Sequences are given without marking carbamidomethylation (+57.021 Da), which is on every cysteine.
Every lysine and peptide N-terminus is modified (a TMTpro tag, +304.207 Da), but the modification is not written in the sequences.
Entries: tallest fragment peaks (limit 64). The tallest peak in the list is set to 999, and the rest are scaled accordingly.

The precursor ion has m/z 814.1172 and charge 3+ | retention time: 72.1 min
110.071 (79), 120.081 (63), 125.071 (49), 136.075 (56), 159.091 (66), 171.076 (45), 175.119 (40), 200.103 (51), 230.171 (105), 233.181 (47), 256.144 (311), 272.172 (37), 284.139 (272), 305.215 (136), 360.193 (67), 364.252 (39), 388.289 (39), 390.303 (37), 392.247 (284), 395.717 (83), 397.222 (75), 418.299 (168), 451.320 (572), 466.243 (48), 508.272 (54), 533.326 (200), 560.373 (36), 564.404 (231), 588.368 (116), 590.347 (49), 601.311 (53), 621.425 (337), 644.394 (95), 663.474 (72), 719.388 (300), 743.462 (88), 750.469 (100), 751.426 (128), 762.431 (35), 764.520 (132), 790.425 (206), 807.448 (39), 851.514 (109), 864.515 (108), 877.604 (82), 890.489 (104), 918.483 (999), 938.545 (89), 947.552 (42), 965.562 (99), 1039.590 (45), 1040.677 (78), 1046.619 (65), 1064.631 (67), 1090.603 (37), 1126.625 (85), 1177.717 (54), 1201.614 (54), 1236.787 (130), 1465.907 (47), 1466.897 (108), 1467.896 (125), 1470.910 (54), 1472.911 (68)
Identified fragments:
* 918.483 = b6
* 451.320 = y1
* 621.425 = y3
* 256.144 = internal PW-CO
* 719.388 = b4
* 284.139 = internal PW
* 564.404 = y2
* 790.425 = b5
* 533.326 = b2
* 418.299 = b1
* 305.215 = whole tag
* 851.514 = y5
* 890.489 = a6
* 750.469 = y4
* 938.545 = y6
* 1126.625 = y8
* 397.222 = internal PWL
* 159.091 = W immonium
* 1201.614 = b8
* 200.103 = internal AQ
* 590.347 = b3
* 1039.590 = y7
* 390.303 = a1
* 762.431 = a5
Rank 1: IN(+0.98)GEAQPWLSTSTEGLK - very likely
Modifications: deamidation on N2
Error: +6.4 ppm
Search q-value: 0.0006
Source protein: Interferon regulatory factor 2-binding protein 2 (IRF2BP2, Q7Z5L9)
Species: Homo sapiens
Observed mass: 2439.330 Da
Stretches of unproven order: P7-W8

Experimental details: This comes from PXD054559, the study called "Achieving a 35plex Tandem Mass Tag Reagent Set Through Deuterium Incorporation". The sample derives from Homo sapiens. Conditions of this sample: material: cells. Digestion protease: trypsin. Frag. method: HCD.